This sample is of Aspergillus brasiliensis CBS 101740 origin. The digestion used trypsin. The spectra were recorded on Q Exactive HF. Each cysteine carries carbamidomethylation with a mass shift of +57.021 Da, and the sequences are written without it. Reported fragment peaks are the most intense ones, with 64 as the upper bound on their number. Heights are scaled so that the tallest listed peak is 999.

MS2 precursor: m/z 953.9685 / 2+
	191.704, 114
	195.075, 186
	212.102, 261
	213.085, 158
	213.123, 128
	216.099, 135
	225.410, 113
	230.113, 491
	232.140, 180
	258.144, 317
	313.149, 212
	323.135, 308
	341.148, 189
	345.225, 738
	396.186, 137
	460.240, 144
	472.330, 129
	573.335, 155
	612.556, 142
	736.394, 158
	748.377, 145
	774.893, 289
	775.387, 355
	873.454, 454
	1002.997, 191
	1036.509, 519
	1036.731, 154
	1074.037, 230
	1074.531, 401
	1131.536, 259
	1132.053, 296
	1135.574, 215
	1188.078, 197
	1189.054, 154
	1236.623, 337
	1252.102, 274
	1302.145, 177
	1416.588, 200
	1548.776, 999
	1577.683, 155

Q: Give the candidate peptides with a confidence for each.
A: (ac)-STQPSQTVYHYLDIGR
Posterior probability: 0.99

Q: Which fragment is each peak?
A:
1548.776: y13
345.225: y3
1036.509: y8
230.113: int. TQ
873.454: y7
1236.623: y10
774.893: y13++
212.102: int. TQ-H2O
1135.574: y9
313.149: int. QPS
341.148: b3-H2O
232.140: y2
736.394: y6
213.085: b2-H2O
573.335: y5
216.099: int. SQ

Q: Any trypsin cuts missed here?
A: The peptide contains none.

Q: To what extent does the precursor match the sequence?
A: Error in ppm: +0.2 (calculated m/z 953.9683).

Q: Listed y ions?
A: y2, y3, y5, y6, y7, y8, y9, y10 and y13.

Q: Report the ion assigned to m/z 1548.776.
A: At m/z 1548.776 the ion is y13, which denotes the last 13 residues (PSQTVYHYLDIGR), charge 1+.